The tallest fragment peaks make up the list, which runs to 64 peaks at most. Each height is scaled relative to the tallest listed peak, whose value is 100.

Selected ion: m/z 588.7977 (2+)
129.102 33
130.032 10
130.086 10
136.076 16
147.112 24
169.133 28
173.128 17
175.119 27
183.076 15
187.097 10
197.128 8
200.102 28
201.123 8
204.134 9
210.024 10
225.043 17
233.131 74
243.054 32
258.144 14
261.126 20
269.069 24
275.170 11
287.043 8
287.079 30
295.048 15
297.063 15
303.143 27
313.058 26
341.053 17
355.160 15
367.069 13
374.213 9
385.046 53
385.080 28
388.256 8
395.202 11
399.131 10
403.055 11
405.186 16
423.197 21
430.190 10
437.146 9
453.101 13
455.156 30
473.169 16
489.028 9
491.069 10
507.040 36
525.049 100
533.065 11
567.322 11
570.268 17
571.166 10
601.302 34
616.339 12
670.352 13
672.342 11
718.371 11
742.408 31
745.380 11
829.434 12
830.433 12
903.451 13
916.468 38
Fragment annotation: 129.102 y1-H2O, 130.086 y1-NH3, 147.112 y1, 197.128 b2-CH4SO, 233.131 a2, 258.144 y2-NH3, 261.126 b2, 275.170 y2, 388.256 y3, 742.408 y6, 829.434 y7, 830.433 y7 isotope, 916.468 y8
Shortlist:
#1 M[Oxidation]LSSPEQIQK | very high
Elemental formula: C49H85N13O18S | Error: -4.1 ppm | Matched intensity: 23% | Source protein: Exportin-2 (CSE1L, P55060) | Taxon: Homo sapiens | Observed mass: 1175.581 Da | Stretches of unproven order: M1-L2, P5-Q7

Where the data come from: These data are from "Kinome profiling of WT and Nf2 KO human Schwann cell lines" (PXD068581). Source species: Homo sapiens. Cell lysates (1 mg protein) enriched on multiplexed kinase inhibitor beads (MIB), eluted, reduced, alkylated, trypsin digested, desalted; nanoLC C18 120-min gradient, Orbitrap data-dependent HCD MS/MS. Recorded for this sample: strain: hTERT ipn02.3 2lambda Schwann cell line; material: cultured Schwann cells; genotype: NF2 knockout; clone: NF2 knockout clone 3; medium: DMEM with 10% fetal bovine serum; extract: multiplexed kinase inhibitor bead (MIB) enrichment. Digest: trypsin. How were the spectra acquired? On Q Exactive HF, using HCD.